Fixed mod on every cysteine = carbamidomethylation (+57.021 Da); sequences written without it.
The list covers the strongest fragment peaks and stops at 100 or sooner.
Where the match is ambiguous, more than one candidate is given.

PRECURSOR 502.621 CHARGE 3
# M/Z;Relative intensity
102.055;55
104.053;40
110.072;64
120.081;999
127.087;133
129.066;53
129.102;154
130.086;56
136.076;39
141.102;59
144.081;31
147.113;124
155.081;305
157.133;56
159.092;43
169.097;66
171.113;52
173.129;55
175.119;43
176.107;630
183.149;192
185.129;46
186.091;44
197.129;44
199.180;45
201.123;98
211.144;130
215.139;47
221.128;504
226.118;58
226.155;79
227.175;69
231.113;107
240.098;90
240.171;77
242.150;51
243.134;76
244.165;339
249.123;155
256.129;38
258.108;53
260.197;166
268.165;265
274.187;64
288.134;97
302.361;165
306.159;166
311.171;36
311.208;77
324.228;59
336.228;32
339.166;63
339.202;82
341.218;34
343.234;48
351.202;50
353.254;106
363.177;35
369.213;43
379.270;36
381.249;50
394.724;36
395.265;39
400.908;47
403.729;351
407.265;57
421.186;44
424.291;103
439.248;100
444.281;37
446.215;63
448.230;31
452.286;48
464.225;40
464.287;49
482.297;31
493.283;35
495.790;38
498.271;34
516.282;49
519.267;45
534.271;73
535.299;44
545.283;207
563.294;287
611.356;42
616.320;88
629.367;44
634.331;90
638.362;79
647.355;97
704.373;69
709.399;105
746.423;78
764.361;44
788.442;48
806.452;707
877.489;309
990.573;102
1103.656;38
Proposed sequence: FTGPLLAPAGHTVPK [near certain]
Modified residues: none
Formula: C71H112N18O18
Calculated mass: 1504.8402 Da
Share of listed intensity explained: 66%
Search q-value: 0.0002
Specificity: one end was not made by the enzyme
Fragment matches: 110.072 [immonium H] | 120.081 [immonium F] | 127.087 [GP-CO internal] | 129.066 [AG internal] | 129.102 [y1-H2O] | 130.086 [y1-NH3] | 141.102 [AP-CO internal] | 147.113 [y1] | 155.081 [GP internal] | 157.133 [LA-CO internal] | 169.097 [AP internal] | 173.129 [TV-CO internal] | 183.149 [PL-CO internal] | 185.129 [LA internal] | 197.129 [VP internal] | 199.180 [LL-CO internal] | 201.123 [TV internal] | 211.144 [PL internal] | 221.128 [a2] | 226.118 [PAG internal] | 226.155 [y2-H2O] | 227.175 [LL internal] | 231.113 [b2-H2O] | 244.165 [y2] | 249.123 [b2] | 256.129 [TGP internal] | 268.165 [GPL internal] | 288.134 [b3-H2O] | 311.171 [y6-NH3^2+] | 324.228 [PLL internal] | 343.234 [y3] | 363.177 [PAGH internal] | 369.213 [TGPL internal] | 381.249 [GPLL internal] | 394.724 [y8-H2O^2+] | 395.265 [PLLA internal] | 400.908 [y12^3+] | 403.729 [y8^2+] | 439.248 [y9^2+] | 444.281 [y4] | 464.225 [PAGHT internal] | 495.790 [y10^2+] | 498.271 [b5-H2O] | 516.282 [b5] | 563.294 [PAGHTV internal] | 611.356 [b6-H2O] | 629.367 [b6] | 638.362 [y6] | 709.399 [y7] | 788.442 [y8-H2O] | 806.452 [y8] | 877.489 [y9] | 990.573 [y10] | 1103.656 [y11]

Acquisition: Material from Legionella pneumophila was analysed. Proteins were subjected to digestion with trypsin. Run on Q Exactive, fragmented with HCD.